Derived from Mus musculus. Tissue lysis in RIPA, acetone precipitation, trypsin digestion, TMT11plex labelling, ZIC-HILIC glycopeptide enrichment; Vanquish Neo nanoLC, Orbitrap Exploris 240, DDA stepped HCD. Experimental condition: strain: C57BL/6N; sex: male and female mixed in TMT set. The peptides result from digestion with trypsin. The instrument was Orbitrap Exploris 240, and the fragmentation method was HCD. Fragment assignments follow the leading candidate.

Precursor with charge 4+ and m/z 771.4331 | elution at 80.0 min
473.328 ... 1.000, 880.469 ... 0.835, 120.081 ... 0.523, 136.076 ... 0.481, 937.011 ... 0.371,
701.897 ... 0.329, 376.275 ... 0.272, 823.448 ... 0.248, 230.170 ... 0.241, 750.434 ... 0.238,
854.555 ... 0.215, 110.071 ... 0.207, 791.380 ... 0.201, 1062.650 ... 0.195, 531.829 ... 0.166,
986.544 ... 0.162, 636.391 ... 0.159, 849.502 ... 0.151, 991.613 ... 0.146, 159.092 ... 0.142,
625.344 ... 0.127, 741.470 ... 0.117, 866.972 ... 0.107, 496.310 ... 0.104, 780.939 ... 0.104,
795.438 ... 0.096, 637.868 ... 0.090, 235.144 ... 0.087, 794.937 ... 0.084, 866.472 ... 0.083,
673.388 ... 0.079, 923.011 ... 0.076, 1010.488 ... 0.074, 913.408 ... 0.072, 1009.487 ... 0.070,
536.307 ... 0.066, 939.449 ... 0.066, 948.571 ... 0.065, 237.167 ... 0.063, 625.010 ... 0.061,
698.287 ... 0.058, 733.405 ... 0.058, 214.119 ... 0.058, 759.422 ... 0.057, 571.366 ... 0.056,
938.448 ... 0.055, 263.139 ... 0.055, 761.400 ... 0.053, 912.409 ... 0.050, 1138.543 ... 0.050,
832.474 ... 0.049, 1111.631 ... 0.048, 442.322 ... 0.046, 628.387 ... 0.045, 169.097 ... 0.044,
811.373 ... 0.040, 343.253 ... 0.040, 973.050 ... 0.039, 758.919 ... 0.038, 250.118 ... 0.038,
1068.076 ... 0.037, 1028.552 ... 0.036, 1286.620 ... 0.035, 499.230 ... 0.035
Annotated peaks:
- 376.275: y1
- 473.328: y2
- 237.167: y2++
- 636.391: y3
- 750.434: y4
- 849.502: y5
- 948.571: y6
- 1111.631: y7
- 343.253: b1
- 442.322: b2
- 571.366: b3
- 628.387: b4
- 741.470: b5
- 854.555: b6
- 991.613: b7
- 496.310: b7++
- 1062.650: b8
- 531.829: b8++
- 637.868: b10++
- 673.388: b11++
- 701.897: b12++
- 794.937: b13++
- 823.448: b14++
- 880.469: b15++
- 937.011: b16++
- 986.544: b17++
- 1068.076: b18++
- 733.405: y4-NH3
- 832.474: y5-NH3
- 169.097: int(AP)
- 214.119: int(VN)
- 235.144: int(VY-CO)
- 263.139: int(VY)
- 110.071: immonium H
- 136.076: immonium Y
- 159.092: immonium W
- 230.170: whole tag
- 795.438: b13++ isotope
Putative IDs:
1) [+229.1629]-LVEGILHAPDAGWGNLVYVVNYPK[+229.1629] | almost certain, 99%
Modified residues: a TMT 6/10/11-plex tag on the N-terminus and a TMT 6/10/11-plex tag on K24 | Calculated mass: 3081.7057 Da | Backbone bonds with an ion: 22 of 23 | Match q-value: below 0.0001 | From protein: TAR DNA-binding protein 43 (Tardbp, Q921F2) | Position in protein: 56-79
Looks chimeric with: [+229.1629]-TVMDDFAQFLDTC[+57.0215]C[+57.0215]K[+229.1629], 3+, precursor 770.37. Ions: y2 536.307, b5 791.380, y5 912.409, b6 938.448, b7 1009.487